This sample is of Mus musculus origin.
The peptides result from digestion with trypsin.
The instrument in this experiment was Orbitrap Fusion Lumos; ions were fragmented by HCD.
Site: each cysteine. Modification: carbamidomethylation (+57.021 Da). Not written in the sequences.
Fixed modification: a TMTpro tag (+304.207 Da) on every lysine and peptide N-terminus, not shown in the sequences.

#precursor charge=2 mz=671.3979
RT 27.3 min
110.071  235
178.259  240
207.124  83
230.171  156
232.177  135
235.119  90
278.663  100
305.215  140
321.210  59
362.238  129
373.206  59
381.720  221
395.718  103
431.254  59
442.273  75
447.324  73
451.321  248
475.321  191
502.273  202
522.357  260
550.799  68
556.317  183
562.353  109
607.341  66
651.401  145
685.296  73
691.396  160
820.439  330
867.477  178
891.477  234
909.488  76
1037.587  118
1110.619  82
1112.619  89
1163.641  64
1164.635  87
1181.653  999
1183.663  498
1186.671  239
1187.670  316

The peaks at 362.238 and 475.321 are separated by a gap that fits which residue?
A difference of 113.083 is observed; it matches leucine or isoleucine (L/I), residue mass 113.084.

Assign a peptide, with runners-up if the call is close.
GLSEEAK [confident, 99%]

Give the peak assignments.
intact tag = 305.215 | b1 = 362.238 | y4-H2O 2+ = 381.720 | a2 = 447.324 | y1 = 451.321 | b2 = 475.321 | y2 = 522.357 | b3 = 562.353 | y3 = 651.401 | b4 = 691.396 | b5 = 820.439 | y5 = 867.477 | b6 = 891.477